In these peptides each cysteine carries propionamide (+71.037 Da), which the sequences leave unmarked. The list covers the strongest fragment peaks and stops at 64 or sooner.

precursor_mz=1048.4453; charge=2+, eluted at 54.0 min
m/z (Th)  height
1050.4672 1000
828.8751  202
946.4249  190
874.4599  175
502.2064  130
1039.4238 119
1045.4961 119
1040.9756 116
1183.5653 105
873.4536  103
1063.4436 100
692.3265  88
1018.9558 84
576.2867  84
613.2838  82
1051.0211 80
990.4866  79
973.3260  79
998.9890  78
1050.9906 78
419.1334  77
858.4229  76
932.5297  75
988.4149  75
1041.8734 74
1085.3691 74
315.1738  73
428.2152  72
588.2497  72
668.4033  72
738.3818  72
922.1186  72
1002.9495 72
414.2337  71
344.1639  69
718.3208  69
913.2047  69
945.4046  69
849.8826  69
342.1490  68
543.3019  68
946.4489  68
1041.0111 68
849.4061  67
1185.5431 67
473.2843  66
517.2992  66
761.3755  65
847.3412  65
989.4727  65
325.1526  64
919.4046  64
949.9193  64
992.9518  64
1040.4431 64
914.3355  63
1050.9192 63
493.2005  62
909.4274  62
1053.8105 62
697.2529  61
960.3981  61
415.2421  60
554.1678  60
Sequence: SCCDYSLHVDISEW(diox)HK
Probability: 35%
Lower-ranked matches: something unlisted (prob. 65%)
Neutral mass: 2094.876 Da
Fragment ions: 718.3208: y5, 946.4249: y7, 1045.4961: y8, 914.3355: b7, 613.2838: y4-H2O, 1039.4238: parent-H2O 2+

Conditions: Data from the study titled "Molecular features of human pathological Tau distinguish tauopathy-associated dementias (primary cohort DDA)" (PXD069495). The origin of the sample is Homo sapiens. Recorded for this sample: material: cerebral cortex; clinical group: chronic traumatic encephalopathy; extract: sarkosyl-insoluble fraction. The digestion used trypsin. Measurements were performed with timsTOF Pro as the instrument.